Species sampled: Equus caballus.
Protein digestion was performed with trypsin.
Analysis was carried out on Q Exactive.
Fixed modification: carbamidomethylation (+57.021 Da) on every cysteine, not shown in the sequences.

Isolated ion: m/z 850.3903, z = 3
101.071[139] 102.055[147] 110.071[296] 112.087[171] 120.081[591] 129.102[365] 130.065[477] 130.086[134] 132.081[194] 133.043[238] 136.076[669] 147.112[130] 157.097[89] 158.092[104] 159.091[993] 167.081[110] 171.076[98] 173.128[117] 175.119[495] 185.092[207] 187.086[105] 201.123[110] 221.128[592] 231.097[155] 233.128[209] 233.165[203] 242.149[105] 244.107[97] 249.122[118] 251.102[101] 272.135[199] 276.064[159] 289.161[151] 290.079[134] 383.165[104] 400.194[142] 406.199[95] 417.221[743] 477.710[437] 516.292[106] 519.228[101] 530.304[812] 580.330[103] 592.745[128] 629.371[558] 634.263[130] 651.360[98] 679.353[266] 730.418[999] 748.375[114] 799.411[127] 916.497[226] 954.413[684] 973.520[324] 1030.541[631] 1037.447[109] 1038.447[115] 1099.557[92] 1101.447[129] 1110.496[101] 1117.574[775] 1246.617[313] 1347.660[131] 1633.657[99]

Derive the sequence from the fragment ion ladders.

Precursor neutral mass is 2548.149 Da (m/z 850.3903, charge state 3+).

Reading from the C-terminal end, the y series starts at water plus a proton (19.018):
y1 175.119: +156.101 = R
y2 289.161: +114.042 = N
y4 530.304: +241.143 = a gap, perhaps L/I + Q
y5 629.371: +99.067 = V
y6 730.418: +101.047 = T
y7 916.497: +186.079 = W
y8 973.520: +57.023 = G
y9 1030.541: +57.021 = G
y10 1117.574: +87.033 = S
y11 1246.617: +129.043 = E
y12 1347.660: +101.043 = T
From the last y ion to the whole peptide (MH+): 1201.50 = residues not identified by this step

b ladder, starting at 1.007 for a proton, read from the N-terminus:
b? 417.221: +416.214 = residues not identified by this step
b? 516.292: +99.071 = V
b? 679.353: +163.061 = Y
b? 954.413: +275.060 = a gap, perhaps C(+57.02) + D
b? 1101.447: +147.034 = M(+15.99)
b? 1633.657: +532.210 = residues not identified by this step

Between the cleavages of b 1101.447 and y 1347.660, by the precursor mass: 101.06 = T

Together the steps give <gap 416.214>VY<gap 275.060>M[Oxidation]TTESGGWTV<gap 241.143>NR, with each open stretch written as its mass.

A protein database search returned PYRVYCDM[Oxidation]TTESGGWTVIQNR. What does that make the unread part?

PYR accounts for the 416.214 gap (calc. 416.217).
C[Carbamidomethyl]D accounts for the 275.060 gap (calc. 275.058).
IQ accounts for the 241.143 gap (calc. 241.143).
The whole peptide comes to 2548.147 Da, against 2548.149 measured.

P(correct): 0.99
What each peak is:
imm(Q): 101.071
imm(E): 102.055
imm(R-NH3): 112.087
imm(C(cam)): 133.043
imm(Y): 136.076
y1-NH3: 158.092
imm(W): 159.091
int TV-CO: 173.128
y1: 175.119
int TV: 201.123
int TE: 231.097
a2: 233.128
int IQ: 242.149
int GW: 244.107
y2-NH3: 272.135
int CD: 276.064
y2: 289.161
b3-NH3: 400.194
b3: 417.221
b7++: 477.710
b4: 516.292
y4: 530.304
b9-H2O++: 592.745
y5: 629.371
a5: 651.360
b5: 679.353
y6: 730.418
y7: 916.497
b7: 954.413
y8: 973.520
y9: 1030.541
b8-CH4SO: 1037.447
b8-CH4SO 13C: 1038.447
y10-H2O: 1099.557
b8: 1101.447
y10: 1117.574
y11: 1246.617
y12: 1347.660
b14: 1633.657